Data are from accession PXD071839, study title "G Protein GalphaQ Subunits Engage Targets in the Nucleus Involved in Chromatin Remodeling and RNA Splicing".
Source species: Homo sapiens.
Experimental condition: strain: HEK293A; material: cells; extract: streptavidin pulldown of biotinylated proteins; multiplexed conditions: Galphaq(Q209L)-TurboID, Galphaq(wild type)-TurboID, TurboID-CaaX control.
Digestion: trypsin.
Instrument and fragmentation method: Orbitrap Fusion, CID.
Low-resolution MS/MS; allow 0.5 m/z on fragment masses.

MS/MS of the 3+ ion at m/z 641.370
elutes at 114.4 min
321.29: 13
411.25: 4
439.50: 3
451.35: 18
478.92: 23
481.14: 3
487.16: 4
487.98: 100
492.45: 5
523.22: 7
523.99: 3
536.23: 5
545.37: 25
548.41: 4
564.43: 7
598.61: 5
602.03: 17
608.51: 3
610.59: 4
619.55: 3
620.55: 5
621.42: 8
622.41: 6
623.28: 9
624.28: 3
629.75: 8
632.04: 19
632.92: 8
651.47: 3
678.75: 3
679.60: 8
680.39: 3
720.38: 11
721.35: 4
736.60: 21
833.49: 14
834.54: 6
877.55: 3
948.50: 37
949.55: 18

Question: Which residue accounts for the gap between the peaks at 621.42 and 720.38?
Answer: Delta = 98.96; match: valine (V) (residue mass 99.07).

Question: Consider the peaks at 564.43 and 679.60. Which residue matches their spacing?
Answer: The gap is 115.17, which matches aspartate (D), residue mass 115.03.

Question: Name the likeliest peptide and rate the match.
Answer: HEQILVLDPPTDLK[TMTpro]
Match confidence: 99%

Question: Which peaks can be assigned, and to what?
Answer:
m/z 487.98: y6^2
m/z 948.50: b8
m/z 545.37: y7^2
m/z 736.60: b13^2
m/z 451.35: y1
m/z 949.55: b8 13C
m/z 602.03: y8^2
m/z 833.49: b7
m/z 720.38: b6
m/z 679.60: y3
m/z 621.42: b5
m/z 564.43: y2
m/z 523.22: b9^2
m/z 834.54: b7 13C
m/z 721.35: b6 13C
m/z 877.55: y5
m/z 651.47: y9^2

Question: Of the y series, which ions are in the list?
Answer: y1, y2, y3, y5, y6, y7, y8 and y9.